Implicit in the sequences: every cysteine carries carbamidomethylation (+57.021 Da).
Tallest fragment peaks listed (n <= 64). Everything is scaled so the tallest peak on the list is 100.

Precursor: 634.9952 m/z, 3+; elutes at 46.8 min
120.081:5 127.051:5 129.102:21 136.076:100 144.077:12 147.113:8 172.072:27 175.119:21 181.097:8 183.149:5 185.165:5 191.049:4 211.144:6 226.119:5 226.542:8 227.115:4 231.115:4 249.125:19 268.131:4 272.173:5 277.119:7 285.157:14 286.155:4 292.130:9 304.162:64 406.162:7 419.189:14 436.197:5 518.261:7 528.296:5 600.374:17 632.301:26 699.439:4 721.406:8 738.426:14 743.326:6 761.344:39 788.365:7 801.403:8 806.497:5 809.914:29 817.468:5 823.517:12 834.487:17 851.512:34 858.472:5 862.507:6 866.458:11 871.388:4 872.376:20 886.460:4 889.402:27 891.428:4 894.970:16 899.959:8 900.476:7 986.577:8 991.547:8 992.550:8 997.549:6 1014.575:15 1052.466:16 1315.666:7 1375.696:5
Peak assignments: 175.119 y(1) +R | 304.162 y(2) +E | 419.189 y(3) +D | 518.261 y(4) +V | 632.301 y(5) +N | 761.344 y(6) +E | 889.402 y(7) +Q | 1052.466 y(8) +Y | 1375.696 y(11) +PLL | 809.914 y(13)++ +SR | 866.458 y(14)++ +L | 894.970 y(15)++ +G | 172.072 b(2) +NG | 285.157 b(3) +L | 738.426 b(7) | 851.512 b(8) +L | 1014.575 b(9) +Y | 286.155 y(2)-H2O | 871.388 y(7)-H2O | 872.376 y(7)-NH3 | 436.197 y(7)-H2O++ | 801.403 y(13)-NH3++ | 886.460 y(15)-NH3++ | 268.131 b(3)-NH3 | 721.406 b(7)-NH3 | 834.487 b(8)-NH3 | 997.549 b(9)-NH3 | 144.077 a(2) | 823.517 a(8) | 986.577 a(9) | 183.149 internal PL-CO | 211.144 internal PL | 292.130 internal YQ | 136.076 Y immonium
Sequence: NGLSRPLLYQENVDER
Reliability: confident
Could also be: n/a
Molecular formula: C81H131N25O28
Precursor error: +2.2 ppm
Cleavages seen: 13 of 15
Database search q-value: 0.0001
Neutral mass: 1901.964 Da

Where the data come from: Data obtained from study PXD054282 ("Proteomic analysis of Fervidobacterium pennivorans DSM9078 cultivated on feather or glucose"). Organism: Fervidobacterium pennivorans DSM 9078. The sample: strain: DSM 9078; genome: CP003260. For digestion, trypsin was used. Analysis was carried out on Orbitrap Exploris 480.